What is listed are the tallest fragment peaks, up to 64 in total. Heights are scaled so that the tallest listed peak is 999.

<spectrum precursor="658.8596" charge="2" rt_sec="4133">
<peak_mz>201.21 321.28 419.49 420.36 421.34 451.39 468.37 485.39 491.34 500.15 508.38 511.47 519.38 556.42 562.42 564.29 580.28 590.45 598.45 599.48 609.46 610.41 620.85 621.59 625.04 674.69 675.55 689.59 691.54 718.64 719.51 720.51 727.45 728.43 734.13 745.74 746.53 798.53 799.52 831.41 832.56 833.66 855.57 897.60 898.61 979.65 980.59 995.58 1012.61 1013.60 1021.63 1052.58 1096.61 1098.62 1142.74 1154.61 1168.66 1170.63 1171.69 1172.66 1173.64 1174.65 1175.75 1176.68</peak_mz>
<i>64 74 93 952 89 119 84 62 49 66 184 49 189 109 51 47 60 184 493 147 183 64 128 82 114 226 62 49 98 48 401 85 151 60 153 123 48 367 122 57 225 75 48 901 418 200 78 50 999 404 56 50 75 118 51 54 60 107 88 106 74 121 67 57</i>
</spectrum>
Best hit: [+304.2054]-DVAELFYR
ID confidence: 99%
Not ruled out: none found
Molecular formula: C54[13C]7H93N14[15N]O17
Monoisotopic mass: 1315.7079 Da
Error: -2.5 ppm
Matched intensity: 55%
Backbone bonds with an ion: 7 of 7
Protein: AP-4 complex subunit mu-1 (Ap4m1, Q2PWT8)
Observed mass: 1315.705 Da
Peak annotations:
y2-NH3	321.28
b1	420.36
b1 isotope	421.34
y3-NH3	468.37
y3	485.39
a2	491.34
b2	519.38
a3	562.42
b3	590.45
y4	598.45
y4 isotope	599.48
a4	691.54
b4	719.51
b4 isotope	720.51
y5	727.45
y5 isotope	728.43
y6	798.53
y6 isotope	799.52
b5	832.56
b5 isotope	833.66
y7	897.60
y7 isotope	898.61
b6	979.65
b6 isotope	980.59
b7	1142.74

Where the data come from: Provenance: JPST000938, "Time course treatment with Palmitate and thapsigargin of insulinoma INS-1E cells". The sample was obtained from Rattus rattus. Sample details: material: INS-1E insulinoma cells; strain: INS-1E. Enzyme: trypsin. The instrument was LTQ Orbitrap Velos, and the fragmentation method was CID. Fragments were measured at unit resolution, so match them within 0.5 m/z.